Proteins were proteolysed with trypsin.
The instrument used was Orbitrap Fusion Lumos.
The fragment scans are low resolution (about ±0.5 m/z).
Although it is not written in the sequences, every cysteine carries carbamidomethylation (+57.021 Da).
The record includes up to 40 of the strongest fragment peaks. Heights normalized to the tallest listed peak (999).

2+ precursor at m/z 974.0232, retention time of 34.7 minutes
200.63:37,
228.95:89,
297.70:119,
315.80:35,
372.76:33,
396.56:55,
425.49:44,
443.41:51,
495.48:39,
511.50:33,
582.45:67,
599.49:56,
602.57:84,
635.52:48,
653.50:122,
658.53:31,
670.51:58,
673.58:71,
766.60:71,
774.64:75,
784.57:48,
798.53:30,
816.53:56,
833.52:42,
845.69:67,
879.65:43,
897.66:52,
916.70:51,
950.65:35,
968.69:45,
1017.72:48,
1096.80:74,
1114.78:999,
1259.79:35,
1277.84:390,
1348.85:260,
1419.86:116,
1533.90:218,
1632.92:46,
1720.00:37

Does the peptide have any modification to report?
None.

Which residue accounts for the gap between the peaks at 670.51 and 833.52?
The observed gap, 163.01, agrees with the residue mass of tyrosine (Y), 163.06.

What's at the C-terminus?
K, that is, lysine.

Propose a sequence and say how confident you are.
* NLSVNAAYPTAATAGTLLAK - 90%

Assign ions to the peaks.
602.57 = y6, 673.58 = y7 +A, 774.64 = y8 +T, 845.69 = y9 +A, 916.70 = y10 +A, 1017.72 = y11 +T, 1114.78 = y12 +P, 1277.84 = y13 +Y, 1348.85 = y14 +A, 1419.86 = y15 +A, 1533.90 = y16 +N, 1632.92 = y17 +V, 1720.00 = y18 +S, 599.49 = b6, 670.51 = b7 +A, 833.52 = b8 +Y, 1096.80 = y12-18, 1259.79 = y13-18, 511.50 = b5-17, 582.45 = b6-17, 653.50 = b7-17, 816.53 = b8-17

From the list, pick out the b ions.
b6, b7 and b8.